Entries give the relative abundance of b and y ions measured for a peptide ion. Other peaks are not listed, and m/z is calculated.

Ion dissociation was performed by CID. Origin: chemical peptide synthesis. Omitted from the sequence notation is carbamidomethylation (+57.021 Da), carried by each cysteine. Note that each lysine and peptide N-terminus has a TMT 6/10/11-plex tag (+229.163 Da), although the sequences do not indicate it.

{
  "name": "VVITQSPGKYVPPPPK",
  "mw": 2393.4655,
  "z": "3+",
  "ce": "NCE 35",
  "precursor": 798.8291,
  "mz": [285.694, 329.239, 334.221, 376.276, 382.747, 428.307, 473.328, 541.391, 570.381, 642.439, 667.434, 684.934, 764.487, 766.466, 769.479, 770.497, 812.995, 816.000, 857.529, 863.555, 864.527, 877.024, 927.548, 984.090, 1026.619, 1033.624, 1440.898, 1630.993],
  "rel_int": [3, 5, 3, 12, 14, 6, 7, 6, 28, 3, 15, 22, 83, 50, 7, 9, 2, 100, 7, 4, 5, 2, 6, 6, 2, 4, 1, 8],
  "annotation": ["y3^2", "b1", "y4^2", "y1", "y5^2", "b2", "y2", "b3", "y3", "b4", "y4", "b9^2", "y5", "b10^2", "y10^2", "b5", "y11^2", "b11^2", "b6", "y6", "b12^2", "y12^2", "y13^2", "y14^2", "y7", "y15^2", "y9", "b11"]
}

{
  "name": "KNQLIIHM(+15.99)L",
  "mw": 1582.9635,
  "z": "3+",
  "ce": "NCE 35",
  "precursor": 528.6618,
  "mz": [279.137, 415.268, 416.196, 471.810, 584.895, 653.424, 1168.782],
  "rel_int": [11, 7, 7, 31, 100, 39, 2],
  "annotation": ["y2", "b3^2", "y3", "b4^2", "b6^2", "b7^2", "b6"]
}

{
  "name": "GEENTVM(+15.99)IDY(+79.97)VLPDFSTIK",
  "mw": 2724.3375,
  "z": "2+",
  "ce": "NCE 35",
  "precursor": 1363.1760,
  "mz": [416.234, 489.360, 545.277, 590.407, 659.320, 677.440, 760.367, 824.508, 859.436, 860.444, 933.962, 939.535, 1006.471, 1036.588, 1091.041, 1119.555, 1149.672, 1155.562, 1234.582, 1248.740, 1477.612, 1491.770, 1576.680, 1606.797, 1689.764, 1719.881, 1786.817, 1866.916, 1901.844, 1965.985],
  "rel_int": [2, 3, 7, 4, 8, 10, 10, 44, 28, 6, 2, 4, 10, 100, 2, 12, 25, 1, 31, 11, 5, 26, 15, 9, 43, 6, 2, 10, 16, 2],
  "annotation": ["b2", "y2", "b3", "y3", "b4", "y4", "b5", "y5", "b6", "y12^2", "y13^2", "y6", "b7", "y7", "y16^2", "b8", "y8", "y17^2", "b9", "y9", "b10", "y10", "b11", "y11", "b12", "y12", "b13", "y13", "b14", "y14"]
}

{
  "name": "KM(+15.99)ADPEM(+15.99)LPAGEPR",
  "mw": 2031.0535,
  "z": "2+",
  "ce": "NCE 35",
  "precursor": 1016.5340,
  "mz": [587.428, 626.326, 734.464, 739.410, 805.501, 880.952, 886.445, 920.528, 1112.541, 1146.623, 1406.742, 1445.640, 1760.896],
  "rel_int": [3, 5, 1, 1, 1, 1, 5, 89, 100, 3, 3, 2, 7],
  "annotation": ["b1", "y6", "b2", "y7", "b3", "b12^2", "y8", "b4", "y10", "b6", "b8", "y13", "b12"]
}

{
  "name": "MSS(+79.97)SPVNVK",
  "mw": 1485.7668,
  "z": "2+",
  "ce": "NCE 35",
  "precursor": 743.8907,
  "mz": [361.211, 376.276, 393.258, 448.243, 475.344, 520.273, 563.789, 589.387, 615.241, 688.456, 702.273, 785.508, 799.326, 872.540, 898.394, 1012.437, 1039.539, 1111.506, 1126.571],
  "rel_int": [19, 75, 2, 15, 22, 3, 3, 24, 15, 15, 11, 68, 3, 100, 11, 11, 7, 36, 7],
  "annotation": ["b1", "y1", "y5^2", "b2", "y2", "y7^2", "y8^2", "y3", "b3", "y4", "b4", "y5", "b5", "y6", "b6", "b7", "y7", "b8", "y8"]
}

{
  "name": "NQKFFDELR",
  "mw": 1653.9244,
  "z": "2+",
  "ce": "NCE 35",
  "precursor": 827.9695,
  "mz": [288.203, 344.213, 417.246, 472.272, 488.803, 532.273, 562.337, 592.337, 619.850, 656.367, 679.341, 684.372, 740.914, 976.598, 1123.666, 1183.667, 1238.693, 1311.726, 1367.736, 1480.820],
  "rel_int": [36, 4, 52, 3, 2, 4, 3, 2, 40, 4, 5, 18, 21, 4, 5, 6, 100, 3, 37, 17],
  "annotation": ["y2", "b1", "y3", "b2", "b4^2", "y4", "b5^2", "y7^2", "b6^2", "y8^2", "y5", "b7^2", "b8^2", "b4", "b5", "y7", "b6", "y8", "b7", "b8"]
}

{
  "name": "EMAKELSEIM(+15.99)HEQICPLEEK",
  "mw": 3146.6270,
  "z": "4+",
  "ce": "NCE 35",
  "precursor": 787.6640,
  "mz": [376.276, 422.753, 490.253, 502.768, 504.596, 505.318, 524.299, 559.310, 561.290, 580.841, 591.302, 591.981, 623.339, 624.357, 634.361, 634.995, 663.327, 677.681, 687.860, 688.878, 701.022, 715.376, 745.420, 747.445, 756.390, 768.719, 801.070, 818.938, 829.908, 838.765, 844.498, 863.122, 881.779, 886.450, 887.468, 918.548, 924.793, 930.481, 950.971, 951.989, 994.487, 1004.528, 1016.018, 1047.591, 1051.029, 1072.560, 1117.612, 1152.576, 1201.102, 1245.671],
  "rel_int": [21, 11, 5, 10, 3, 21, 5, 2, 5, 5, 2, 11, 3, 5, 24, 50, 3, 100, 3, 16, 11, 71, 16, 42, 19, 69, 5, 16, 11, 21, 95, 2, 26, 3, 21, 5, 11, 3, 3, 11, 3, 42, 8, 3, 3, 18, 13, 8, 3, 5],
  "annotation": ["y1", "y5^2", "b2", "y6^2", "y10^3", "y2", "b5^2", "y7^2", "b3", "b6^2", "y12^3", "b11^3", "y8^2", "b7^2", "y3", "b12^3", "y14^3", "b13^3", "y9^2", "b8^2", "y15^3", "b14^3", "b9^2", "y4", "y10^2", "b15^3", "b16^3", "b10^2", "y11^2", "b17^3", "y5", "y17^3", "b18^3", "y12^2", "b11^2", "b4", "b19^3", "y19^3", "y13^2", "b12^2", "y14^2", "y6", "b13^2", "b5", "y15^2", "b14^2", "y7", "b15^2", "b16^2", "y8"]
}

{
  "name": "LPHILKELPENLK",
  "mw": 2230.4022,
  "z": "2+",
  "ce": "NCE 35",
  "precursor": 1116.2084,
  "mz": [343.254, 376.276, 489.360, 577.366, 603.403, 645.421, 690.450, 701.963, 714.945, 732.445, 771.487, 803.534, 815.011, 828.029, 829.498, 872.032, 896.558, 928.574, 942.582, 945.085, 1071.625, 1160.792, 1289.835, 1402.919, 1428.883, 1541.967, 1629.014, 1655.051, 1743.057, 1792.110, 1856.141, 1889.162],
  "rel_int": [4, 4, 3, 5, 7, 1, 7, 2, 1, 2, 2, 5, 1, 8, 34, 2, 1, 6, 11, 100, 10, 6, 16, 22, 10, 12, 4, 4, 3, 2, 3, 12],
  "annotation": ["b1", "y1", "y2", "b3", "y3", "b7^2", "b4", "b8^2", "y8^2", "y4", "y9^2", "b5", "b10^2", "y10^2", "y5", "b11^2", "y11^2", "b12^2", "y6", "y12^2", "y7", "b6", "b7", "b8", "y8", "y9", "b10", "y10", "b11", "y11", "b12", "y12"]
}

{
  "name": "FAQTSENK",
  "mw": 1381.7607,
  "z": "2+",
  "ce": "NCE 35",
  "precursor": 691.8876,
  "mz": [376.276, 377.239, 448.276, 490.319, 576.334, 619.361, 677.382, 706.393, 764.414, 807.441, 893.457, 935.500, 1006.537, 1007.500],
  "rel_int": [100, 83, 50, 67, 83, 33, 67, 50, 17, 67, 50, 50, 100, 83],
  "annotation": ["y1", "b1", "b2", "y2", "b3", "y3", "b4", "y4", "b5", "y5", "b6", "y6", "y7", "b7"]
}

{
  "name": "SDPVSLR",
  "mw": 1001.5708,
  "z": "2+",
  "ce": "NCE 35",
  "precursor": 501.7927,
  "mz": [175.119, 317.202, 432.229, 474.303, 529.282, 571.356, 628.350, 715.382, 828.466],
  "rel_int": [3, 2, 98, 2, 1, 100, 6, 4, 3],
  "annotation": ["y1", "b1", "b2", "y4", "b3", "y5", "b4", "b5", "b6"]
}

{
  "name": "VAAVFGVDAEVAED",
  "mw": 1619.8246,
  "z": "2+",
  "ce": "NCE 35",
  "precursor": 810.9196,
  "mz": [263.087, 329.239, 334.124, 400.276, 433.193, 471.313, 562.235, 570.381, 633.273, 717.450, 748.300, 847.368, 873.540, 904.389, 988.567, 1051.458, 1059.604, 1150.526, 1188.646, 1287.715, 1292.600, 1358.752],
  "rel_int": [5, 19, 14, 24, 14, 19, 10, 86, 14, 62, 100, 10, 100, 14, 24, 29, 19, 10, 48, 48, 10, 24],
  "annotation": ["y2", "b1", "y3", "b2", "y4", "b3", "y5", "b4", "y6", "b5", "y7", "y8", "b7", "y9", "b8", "y10", "b9", "y11", "b10", "b11", "y13", "b12"]
}

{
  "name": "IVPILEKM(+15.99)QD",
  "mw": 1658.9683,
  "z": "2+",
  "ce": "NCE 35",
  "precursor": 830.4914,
  "mz": [343.254, 442.323, 539.375, 609.834, 626.426, 652.460, 659.368, 699.943, 763.973, 765.544, 766.397, 894.586, 895.439, 1008.523, 1121.607, 1218.660, 1251.844, 1317.729],
  "rel_int": [47, 90, 2, 8, 12, 9, 10, 10, 14, 14, 16, 18, 15, 10, 2, 100, 2, 26],
  "annotation": ["b1", "b2", "b3", "y8^2", "b7^2", "b4", "y9^2", "b8^2", "b9^2", "b5", "y4", "b6", "y5", "y6", "y7", "y8", "b7", "y9"]
}

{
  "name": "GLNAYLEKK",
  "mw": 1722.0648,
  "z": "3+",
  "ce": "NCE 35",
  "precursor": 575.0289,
  "mz": [188.642, 287.192, 367.270, 376.276, 400.276, 431.792, 488.334, 514.319, 585.356, 605.384, 662.405, 674.405, 718.948, 733.534, 748.419, 861.503, 862.576, 975.660, 990.546, 1138.724, 1209.761],
  "rel_int": [7, 23, 100, 73, 25, 31, 36, 45, 45, 48, 88, 39, 43, 23, 84, 32, 36, 18, 51, 9, 6],
  "annotation": ["y1^2", "b1", "y2^2", "y1", "b2", "y3^2", "y4^2", "b3", "b4", "y6^2", "y7^2", "b8^2", "y8^2", "y2", "b5", "b6", "y3", "y4", "b7", "y5", "y6"]
}